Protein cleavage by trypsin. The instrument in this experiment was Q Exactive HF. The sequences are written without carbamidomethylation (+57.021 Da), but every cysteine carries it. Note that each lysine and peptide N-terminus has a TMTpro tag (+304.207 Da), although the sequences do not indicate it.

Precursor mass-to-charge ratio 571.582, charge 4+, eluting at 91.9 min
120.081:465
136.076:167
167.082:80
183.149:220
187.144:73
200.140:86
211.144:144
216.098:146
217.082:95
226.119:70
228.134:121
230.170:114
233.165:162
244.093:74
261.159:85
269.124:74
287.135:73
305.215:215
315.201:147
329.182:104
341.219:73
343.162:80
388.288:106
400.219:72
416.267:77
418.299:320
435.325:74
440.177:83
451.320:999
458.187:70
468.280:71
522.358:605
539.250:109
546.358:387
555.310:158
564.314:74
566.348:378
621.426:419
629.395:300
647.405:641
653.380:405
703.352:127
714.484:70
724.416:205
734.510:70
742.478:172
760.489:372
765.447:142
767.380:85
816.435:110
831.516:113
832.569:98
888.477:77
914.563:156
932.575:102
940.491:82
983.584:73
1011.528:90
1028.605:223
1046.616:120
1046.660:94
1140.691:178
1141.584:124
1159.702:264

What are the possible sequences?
{"LQTLATNLLASEASDK": "very high"}

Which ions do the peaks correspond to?
  451.320 y1
  566.348 y2
  653.380 y3
  724.416 y4
  940.491 y6
  1011.528 y7
  418.299 b1
  546.358 b2
  647.405 b3
  760.489 b4
  932.575 b6
  1046.616 b7
  1159.702 b8
  629.395 b3-H2O
  742.478 b4-H2O
  914.563 b6-H2O
  1028.605 b7-H2O
  200.140 int. NL-CO
  216.098 int. TN
  217.082 int. SE
  228.134 int. NL
  269.124 int. ATN-H2O
  287.135 int. ATN
  329.182 int. TNL
  341.219 int. NLL
  400.219 int. LATN
  305.215 tag ion

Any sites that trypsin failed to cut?
No, none.

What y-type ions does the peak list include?
y1, y2, y3, y4, y6 and y7.

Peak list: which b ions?
b1, b2, b3, b4, b6, b7 and b8.

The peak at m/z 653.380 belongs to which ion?
That's y3 at m/z 653.380, in other words the last 3 residues (SDK), charge 1+.